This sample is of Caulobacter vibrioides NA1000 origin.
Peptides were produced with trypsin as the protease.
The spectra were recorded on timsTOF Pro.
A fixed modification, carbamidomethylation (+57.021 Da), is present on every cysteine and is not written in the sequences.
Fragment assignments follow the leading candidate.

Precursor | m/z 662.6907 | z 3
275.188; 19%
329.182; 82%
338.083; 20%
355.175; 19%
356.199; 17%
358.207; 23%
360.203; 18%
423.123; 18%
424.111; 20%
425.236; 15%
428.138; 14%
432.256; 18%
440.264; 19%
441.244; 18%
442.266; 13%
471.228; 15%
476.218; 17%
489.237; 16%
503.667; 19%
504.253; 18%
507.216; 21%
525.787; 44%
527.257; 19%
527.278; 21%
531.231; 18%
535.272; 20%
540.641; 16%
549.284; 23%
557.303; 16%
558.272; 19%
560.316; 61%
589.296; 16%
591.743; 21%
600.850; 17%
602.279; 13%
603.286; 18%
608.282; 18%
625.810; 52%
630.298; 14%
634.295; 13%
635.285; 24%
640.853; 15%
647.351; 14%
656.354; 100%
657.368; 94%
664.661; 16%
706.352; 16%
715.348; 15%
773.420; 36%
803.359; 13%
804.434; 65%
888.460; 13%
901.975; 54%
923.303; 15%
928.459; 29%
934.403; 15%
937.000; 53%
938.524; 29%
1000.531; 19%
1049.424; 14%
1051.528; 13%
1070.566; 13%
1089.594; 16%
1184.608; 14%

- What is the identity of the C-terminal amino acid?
  It is arginine (R).

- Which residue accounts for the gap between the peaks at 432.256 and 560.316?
  A residue mass of 128.059, that of glutamine (Q), matches the observed gap of 128.060.

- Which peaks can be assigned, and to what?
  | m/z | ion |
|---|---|
| 656.354 | b13-H2O++ |
| 657.368 | y6 |
| 329.182 | b4 |
| 804.434 | y7 |
| 560.316 | y5 |
| 937.000 | y18++ |
| 535.272 | b11++ |
| 432.256 | y4 |
| 1089.594 | y10 |
| 1051.528 | b11-H2O |
| 442.266 | b5 |

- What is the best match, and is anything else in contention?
  IASGLDPDKATIFPQSAVR - 99%

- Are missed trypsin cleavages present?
  1 missed: after K9.

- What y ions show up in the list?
  y4, y5, y6, y7, y10 and y18.

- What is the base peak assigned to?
  Ion: b13-H2O++. m/z: 656.354. Corresponds to the first 13 residues (IASGLDPDKATIF), charge 2+ after loss of water.

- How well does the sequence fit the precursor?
  The error is -4.0 ppm, given a calculated m/z of 662.6933.